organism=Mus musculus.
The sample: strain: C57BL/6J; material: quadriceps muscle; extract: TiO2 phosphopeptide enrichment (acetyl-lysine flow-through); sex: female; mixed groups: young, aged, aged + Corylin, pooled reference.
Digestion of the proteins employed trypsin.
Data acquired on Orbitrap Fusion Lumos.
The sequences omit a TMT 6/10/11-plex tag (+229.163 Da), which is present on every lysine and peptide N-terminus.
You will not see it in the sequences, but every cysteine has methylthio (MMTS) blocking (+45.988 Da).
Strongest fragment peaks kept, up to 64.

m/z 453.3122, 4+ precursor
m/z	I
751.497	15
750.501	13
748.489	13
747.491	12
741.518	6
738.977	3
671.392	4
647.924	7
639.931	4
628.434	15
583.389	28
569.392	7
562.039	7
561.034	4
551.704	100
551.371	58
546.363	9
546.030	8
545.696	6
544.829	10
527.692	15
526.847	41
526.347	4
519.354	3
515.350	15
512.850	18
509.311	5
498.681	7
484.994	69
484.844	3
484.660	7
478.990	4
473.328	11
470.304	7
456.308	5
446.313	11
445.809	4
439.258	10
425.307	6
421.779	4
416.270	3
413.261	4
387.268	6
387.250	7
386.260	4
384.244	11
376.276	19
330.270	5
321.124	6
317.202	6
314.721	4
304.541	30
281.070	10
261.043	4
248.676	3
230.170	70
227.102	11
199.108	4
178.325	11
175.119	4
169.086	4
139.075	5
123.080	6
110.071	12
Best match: SVKS(-h2o)PLLIRK
Certainty: good
Modifications: dehydration on S4 | Formula: C76[13C]12H155N18[15N]3O18 | Monoisotopic mass: 1809.2173 Da | Precursor error: +1.3 ppm | Matched intensity: 30% | Cleavages seen: 9 of 9 | From protein: Titin (Ttn, A2ASS6) | Protein positions: 319-328 | Order not shown by the fragments: none
Assignments:
intact tag 230.17
b6^2+ 526.85
b7^2+ 583.39
y1 376.28
y2-17 515.35
y3-17 628.43
b5^2+ 470.30
y9^3+ 498.68
y4-17 741.52
b1 317.20
b3^2+ 387.27
b4-17^2+ 413.26
b4^2+ 421.78
b8^2+ 639.93
b9^3+ 478.99
y3-17^2+ 314.72
b2 416.27
y7^2+ 519.35
y6^2+ 484.84